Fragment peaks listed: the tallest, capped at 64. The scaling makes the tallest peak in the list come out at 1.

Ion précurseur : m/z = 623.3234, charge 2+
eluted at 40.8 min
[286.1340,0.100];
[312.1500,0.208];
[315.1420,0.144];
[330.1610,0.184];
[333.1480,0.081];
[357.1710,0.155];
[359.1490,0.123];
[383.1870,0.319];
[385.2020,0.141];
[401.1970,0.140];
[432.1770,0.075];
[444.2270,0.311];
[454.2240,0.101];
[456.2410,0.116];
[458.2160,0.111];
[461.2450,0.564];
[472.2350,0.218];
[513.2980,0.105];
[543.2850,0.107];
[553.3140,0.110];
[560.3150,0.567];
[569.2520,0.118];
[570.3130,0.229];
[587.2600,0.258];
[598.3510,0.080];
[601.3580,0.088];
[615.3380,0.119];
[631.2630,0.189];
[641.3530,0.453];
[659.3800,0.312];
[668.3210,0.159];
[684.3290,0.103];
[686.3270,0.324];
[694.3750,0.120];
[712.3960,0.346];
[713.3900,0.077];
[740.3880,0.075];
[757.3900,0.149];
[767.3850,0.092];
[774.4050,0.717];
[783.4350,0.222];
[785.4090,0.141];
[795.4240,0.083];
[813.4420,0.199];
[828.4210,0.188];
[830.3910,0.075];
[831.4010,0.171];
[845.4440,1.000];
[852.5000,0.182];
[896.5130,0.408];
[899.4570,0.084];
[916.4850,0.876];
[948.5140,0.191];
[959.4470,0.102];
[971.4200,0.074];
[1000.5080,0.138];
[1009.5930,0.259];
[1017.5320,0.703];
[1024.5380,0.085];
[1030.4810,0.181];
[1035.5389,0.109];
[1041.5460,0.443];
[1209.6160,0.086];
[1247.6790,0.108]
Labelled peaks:
* 333.1480 = y2 +QW
* 461.2450 = y3 +K
* 560.3150 = y4 +V
* 659.3800 = y5 +V
* 774.4050 = y6 +D
* 845.4440 = y7 +A
* 916.4850 = y8 +A
* 1017.5320 = y9 +T
* 330.1610 = b3 +DLT
* 401.1970 = b4 +A
* 472.2350 = b5 +A
* 587.2600 = b6 +D
* 686.3270 = b7 +V
* 1041.5460 = b10 +VKQ
* 315.1420 = y2-H2O
* 543.2850 = y4-NH3
* 757.3900 = y6-NH3
* 828.4210 = y7-NH3
* 899.4570 = y8-NH3
* 1000.5080 = y9-NH3
* 312.1500 = b3-H2O
* 383.1870 = b4-H2O
* 454.2240 = b5-H2O
* 569.2520 = b6-H2O
* 668.3210 = b7-H2O
* 767.3850 = b8-H2O
* 286.1340 = internal ADV
* 357.1710 = internal AADV
* 359.1490 = internal TAAD
* 385.2020 = internal ADVV
Call: DLTAADVVKQW
Match confidence: very strong
Mods: none
Calculated mass: 1244.6401 Da
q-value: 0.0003
Source protein: RalA-binding protein 1 (RALBP1, Q15311)
Position in protein: 153-163
Precursor neutral mass: 1244.632 Da
Stretches of unproven order: D1-L2

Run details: Organism: Homo sapiens. Pleural effusion cells lysed; HLA class I complexes immunoprecipitated with W6/32 on Protein A resin, eluted with 10% acetic acid, filtered through a 5 kDa cutoff; Evosep One Whisper 20 SPD, timsTOF Pro 2 DDA with iRT peptides. Recorded for this sample: material: pleural effusion cells; clinical group: epithelioid malignant pleural mesothelioma; extract: HLA class I peptides (W6/32 immunoprecipitation). Was there a digestion step? No, the peptides were measured without protease treatment. Mass spectrometer: Bruker Daltonics timsTOF series.